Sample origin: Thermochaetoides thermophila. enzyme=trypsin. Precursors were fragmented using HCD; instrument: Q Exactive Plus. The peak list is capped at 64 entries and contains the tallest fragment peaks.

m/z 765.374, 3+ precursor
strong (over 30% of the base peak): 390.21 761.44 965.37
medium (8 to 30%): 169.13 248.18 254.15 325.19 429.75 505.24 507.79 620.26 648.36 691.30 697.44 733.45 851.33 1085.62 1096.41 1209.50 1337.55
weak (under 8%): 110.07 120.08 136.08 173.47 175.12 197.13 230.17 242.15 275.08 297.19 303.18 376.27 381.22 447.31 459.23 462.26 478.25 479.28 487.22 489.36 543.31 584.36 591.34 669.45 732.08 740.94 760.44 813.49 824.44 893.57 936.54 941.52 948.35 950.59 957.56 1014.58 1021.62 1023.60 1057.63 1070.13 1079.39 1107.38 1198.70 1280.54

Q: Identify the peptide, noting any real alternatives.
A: [+229.1629]-M[+15.9949]TLGLPVGAIMNC[+57.0215]ADN[+0.9840]SGAR
Reliability: very strong, 99%

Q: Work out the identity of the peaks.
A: 169.13 is int. PV-CO, 175.12 is y1, 197.13 is int. PV, 230.17 is tag ion, 242.15 is int. GAI, 254.15 is int. PVG, 275.08 is int. NC[+57.0215], 303.18 is y3, 325.19 is int. PVGA, 390.21 is y4, 478.25 is b2, 487.22 is y5-H2O, 505.24 is y5, 584.36 is b4-CH4SO, 591.34 is b3, 620.26 is y6, 648.36 is b4, 691.30 is y7, 697.44 is b5-CH4SO, 733.45 is a5, 761.44 is b5, 851.33 is y8, 893.57 is b7-CH4SO, 948.35 is y9-NH3, 950.59 is b8-CH4SO, 957.56 is b7, 965.37 is y9, 1014.58 is b8, 1021.62 is b9-CH4SO, 1057.63 is a9, 1079.39 is y10-NH3, 1085.62 is b9, 1096.41 is y10, 1198.70 is b10, 1209.50 is y11, 1280.54 is y12, 1337.55 is y13